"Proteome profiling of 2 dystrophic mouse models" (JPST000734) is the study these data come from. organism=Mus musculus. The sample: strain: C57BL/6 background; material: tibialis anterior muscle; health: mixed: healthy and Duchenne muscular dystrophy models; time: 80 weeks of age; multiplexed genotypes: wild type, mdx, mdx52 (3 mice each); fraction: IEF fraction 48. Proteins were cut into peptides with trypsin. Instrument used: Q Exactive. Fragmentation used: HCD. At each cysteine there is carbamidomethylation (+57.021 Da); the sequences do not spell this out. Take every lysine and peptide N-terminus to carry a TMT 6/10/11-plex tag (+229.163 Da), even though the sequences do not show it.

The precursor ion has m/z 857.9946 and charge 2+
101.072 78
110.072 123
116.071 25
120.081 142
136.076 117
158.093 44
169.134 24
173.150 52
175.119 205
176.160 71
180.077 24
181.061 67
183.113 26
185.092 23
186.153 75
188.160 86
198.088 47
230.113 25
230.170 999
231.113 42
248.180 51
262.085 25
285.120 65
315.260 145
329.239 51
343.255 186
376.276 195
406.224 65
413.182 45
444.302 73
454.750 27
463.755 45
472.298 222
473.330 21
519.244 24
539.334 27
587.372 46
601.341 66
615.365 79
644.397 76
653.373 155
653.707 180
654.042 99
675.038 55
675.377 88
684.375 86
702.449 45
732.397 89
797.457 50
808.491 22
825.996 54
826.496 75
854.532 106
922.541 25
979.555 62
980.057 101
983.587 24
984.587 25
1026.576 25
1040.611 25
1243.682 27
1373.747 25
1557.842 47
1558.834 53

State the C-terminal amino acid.
Lysine (K).

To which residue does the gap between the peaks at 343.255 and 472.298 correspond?
Gap 129.043: glutamate (E), residue mass 129.043.

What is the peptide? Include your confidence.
{"IEEM(ox)LPLGPNK": 0.99}

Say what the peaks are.
y1 = 376.276, y3 = 587.372, y4 = 644.397, y6 = 854.532, b1 = 343.255, b2 = 472.298, b3 = 601.341, b4-CH4SO = 684.375, b5-CH4SO = 797.457, a1 = 315.260, a2 = 444.302, prec-CH4SO++ = 825.996, tag ion = 230.170, prec-CH4SO++ 13C = 826.496

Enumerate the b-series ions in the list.
b1, b2 and b3.

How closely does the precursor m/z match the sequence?
The theoretical m/z is 857.9943, which gives an error of +0.3 ppm.

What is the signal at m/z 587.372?
The m/z 587.372 peak is y3, meaning the last 3 residues (PNK), charge 1+.